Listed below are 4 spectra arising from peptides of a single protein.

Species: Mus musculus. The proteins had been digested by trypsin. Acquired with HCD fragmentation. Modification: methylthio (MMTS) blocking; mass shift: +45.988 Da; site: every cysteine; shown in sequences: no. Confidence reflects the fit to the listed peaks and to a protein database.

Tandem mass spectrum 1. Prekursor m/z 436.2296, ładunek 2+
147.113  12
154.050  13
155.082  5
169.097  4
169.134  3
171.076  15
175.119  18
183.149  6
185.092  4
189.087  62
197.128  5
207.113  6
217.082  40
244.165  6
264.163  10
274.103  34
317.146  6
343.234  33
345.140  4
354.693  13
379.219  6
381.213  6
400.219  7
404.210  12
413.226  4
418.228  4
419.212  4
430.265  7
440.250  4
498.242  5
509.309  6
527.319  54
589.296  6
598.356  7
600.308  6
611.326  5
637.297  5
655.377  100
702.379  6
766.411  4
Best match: SEGAPSPVK, probability 0.99
Annotation:
147.113 → y1
169.097 → internal AP
169.134 → internal PV-CO
185.092 → internal PS
189.087 → a2
197.128 → internal PV
217.082 → b2
264.163 → y5++
274.103 → b3
317.146 → a4
343.234 → y3
345.140 → b4
381.213 → internal PSPV
430.265 → y4
509.309 → y5-H2O
527.319 → y5
598.356 → y6
655.377 → y7
766.411 → y8-H2O

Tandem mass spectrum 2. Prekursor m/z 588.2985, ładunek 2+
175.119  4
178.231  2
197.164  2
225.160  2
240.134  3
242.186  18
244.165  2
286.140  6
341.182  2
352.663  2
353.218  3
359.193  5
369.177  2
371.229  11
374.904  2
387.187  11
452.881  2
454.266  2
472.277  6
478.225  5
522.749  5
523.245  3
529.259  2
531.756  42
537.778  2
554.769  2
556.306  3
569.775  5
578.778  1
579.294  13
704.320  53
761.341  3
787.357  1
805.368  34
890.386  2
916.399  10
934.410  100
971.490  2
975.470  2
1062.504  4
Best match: IKETPESSER, probability 0.99
Annotation:
175.119 → y1
225.160 → b2-NH3
242.186 → b2
341.182 → internal KET-H2O
352.663 → y6++
353.218 → b3-H2O
359.193 → internal KET
371.229 → b3
454.266 → b4-H2O
472.277 → b4
478.225 → y4
522.749 → y9-H2O++
523.245 → y9-NH3++
531.756 → y9++
579.294 → prec-H2O++
704.320 → y6
787.357 → y7-H2O
805.368 → y7
916.399 → y8-H2O
934.410 → y8
1062.504 → y9

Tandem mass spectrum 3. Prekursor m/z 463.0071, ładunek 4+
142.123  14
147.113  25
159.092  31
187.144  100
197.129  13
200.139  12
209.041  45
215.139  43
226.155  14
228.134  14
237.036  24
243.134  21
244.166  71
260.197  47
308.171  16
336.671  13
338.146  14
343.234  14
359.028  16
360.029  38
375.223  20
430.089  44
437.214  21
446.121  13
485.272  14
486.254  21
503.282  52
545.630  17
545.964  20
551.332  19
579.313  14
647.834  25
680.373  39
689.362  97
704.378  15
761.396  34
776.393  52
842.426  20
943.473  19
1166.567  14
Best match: LTLNLKEDEIEAHVPK, probability 0.99
Annotation:
147.113 → y1
187.144 → a2
197.129 → b2-H2O
215.139 → b2
226.155 → y2-H2O
244.166 → y2
308.171 → y8+++
338.146 → internal EAH
343.234 → y3
437.214 → internal EAHV
485.272 → internal NLKE
486.254 → internal LKED
545.630 → y14+++
545.964 → y14+++ 13C
551.332 → y5
579.313 → y15+++
647.834 → y11++
680.373 → y6
704.378 → y12++
761.396 → y13++
1166.567 → y10
Likely interfering peptide: CSWQDLK/2 at m/z 463.20, with b2 237.036, y2 260.197, y3 375.223, y4 503.282, y5 689.362, y6 776.393

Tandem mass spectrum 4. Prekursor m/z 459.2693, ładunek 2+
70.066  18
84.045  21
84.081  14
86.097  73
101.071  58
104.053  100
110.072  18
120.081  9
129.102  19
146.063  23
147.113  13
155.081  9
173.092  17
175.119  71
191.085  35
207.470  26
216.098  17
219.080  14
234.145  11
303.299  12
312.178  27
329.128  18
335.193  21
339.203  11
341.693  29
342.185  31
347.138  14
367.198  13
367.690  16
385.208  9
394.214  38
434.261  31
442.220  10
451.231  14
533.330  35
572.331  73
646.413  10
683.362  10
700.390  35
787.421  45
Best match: EAALVVTSK, probability 0.99
Annotation:
84.045 → E-H2O immonium
84.081 → K-NH3 immonium
86.097 → L/I immonium
129.102 → y1-H2O
147.113 → y1
173.092 → a2
234.145 → y2
335.193 → y3
367.198 → b4-H2O
385.208 → b4
434.261 → y4
533.330 → y5
646.413 → y6

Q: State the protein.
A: Protein ELYS (Ahctf1, Q8CJF7).